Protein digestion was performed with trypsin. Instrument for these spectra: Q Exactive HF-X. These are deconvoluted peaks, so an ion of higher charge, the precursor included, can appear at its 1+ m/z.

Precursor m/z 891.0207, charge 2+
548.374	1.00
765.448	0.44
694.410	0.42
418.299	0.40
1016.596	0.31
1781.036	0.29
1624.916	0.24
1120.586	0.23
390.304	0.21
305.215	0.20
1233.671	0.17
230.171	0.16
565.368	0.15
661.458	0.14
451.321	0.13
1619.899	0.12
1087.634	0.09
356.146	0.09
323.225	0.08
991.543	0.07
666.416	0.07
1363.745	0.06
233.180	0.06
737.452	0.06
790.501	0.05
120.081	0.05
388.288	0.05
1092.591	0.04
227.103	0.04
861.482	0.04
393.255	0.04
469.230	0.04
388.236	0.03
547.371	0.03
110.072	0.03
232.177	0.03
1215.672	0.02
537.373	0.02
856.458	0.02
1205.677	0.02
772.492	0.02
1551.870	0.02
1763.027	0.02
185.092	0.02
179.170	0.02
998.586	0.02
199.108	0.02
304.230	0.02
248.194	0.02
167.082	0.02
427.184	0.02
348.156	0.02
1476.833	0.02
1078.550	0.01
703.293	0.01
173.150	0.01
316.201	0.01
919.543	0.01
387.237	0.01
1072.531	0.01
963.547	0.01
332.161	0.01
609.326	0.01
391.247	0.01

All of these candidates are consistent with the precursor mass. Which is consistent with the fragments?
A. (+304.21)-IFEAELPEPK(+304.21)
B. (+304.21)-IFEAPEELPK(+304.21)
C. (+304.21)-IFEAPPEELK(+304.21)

Answer: B ((+304.21)-IFEAPEELPK(+304.21)). In terms of matched b and y ions, the counts are 10 for A, 15 for B and 9 for C.

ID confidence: very strong
Identified fragments: 548.374: y2, 765.448: b4, 694.410: b3, 418.299: b1, 1016.596: y6, 1781.036: precursor, 1120.586: b7, 390.304: a1, 305.215: cleaved tag, 1233.671: b8, 565.368: b2, 661.458: y3, 451.321: y1, 1087.634: y7, 356.146: int(PEE), 991.543: b6, 666.416: a3, 1363.745: y9, 737.452: a4, 790.501: y4, 120.081: imm(F), 1092.591: a7, 227.103: int(PE), 469.230: int(PEEL), 537.373: a2, 1205.677: a8, 772.492: y4-18, 998.586: y6-18, 199.108: int(PE-28), 427.184: int(EAPE), 348.156: int(FEA), 919.543: y5, 963.547: a6